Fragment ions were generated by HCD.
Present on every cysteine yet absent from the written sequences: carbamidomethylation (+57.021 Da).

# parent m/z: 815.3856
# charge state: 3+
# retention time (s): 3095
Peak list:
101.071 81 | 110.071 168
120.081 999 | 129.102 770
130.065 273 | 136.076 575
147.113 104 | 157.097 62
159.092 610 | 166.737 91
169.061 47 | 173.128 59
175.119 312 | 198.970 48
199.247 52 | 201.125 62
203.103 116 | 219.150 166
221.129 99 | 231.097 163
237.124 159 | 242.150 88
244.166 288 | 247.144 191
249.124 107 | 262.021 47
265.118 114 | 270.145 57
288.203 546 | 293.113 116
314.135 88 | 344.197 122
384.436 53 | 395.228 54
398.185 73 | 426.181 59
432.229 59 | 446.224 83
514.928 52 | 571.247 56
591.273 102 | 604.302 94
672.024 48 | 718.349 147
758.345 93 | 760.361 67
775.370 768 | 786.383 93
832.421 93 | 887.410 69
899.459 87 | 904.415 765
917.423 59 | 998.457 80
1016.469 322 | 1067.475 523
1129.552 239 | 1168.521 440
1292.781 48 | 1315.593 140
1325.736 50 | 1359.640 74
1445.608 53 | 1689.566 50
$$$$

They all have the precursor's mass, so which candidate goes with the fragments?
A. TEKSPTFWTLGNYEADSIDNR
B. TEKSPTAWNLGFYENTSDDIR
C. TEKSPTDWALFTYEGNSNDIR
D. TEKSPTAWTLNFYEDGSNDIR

Choose C, TEKSPTDWALFTYEGNSNDIR. Matched b and y ion counts: 4 for A, 4 for B, 13 for C and 5 for D.

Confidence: 0.99
Ions assigned: 120.081 (F immonium), 136.076 (Y immonium), 159.092 (W immonium), 175.119 (y1), 203.103 (a2), 221.129 (int. FT-28), 231.097 (b2), 237.124 (int. TY-28), 249.124 (int. FT), 265.118 (int. TY), 288.203 (y2), 293.113 (int. YE), 314.135 (int. PTD), 446.224 (b4), 571.247 (int. PTDWA), 604.302 (y5), 718.349 (y6), 758.345 (y7-17), 775.370 (y7), 904.415 (y8), 998.457 (b9-18), 1016.469 (b9), 1067.475 (y9), 1129.552 (b10), 1168.521 (y10), 1315.593 (y11)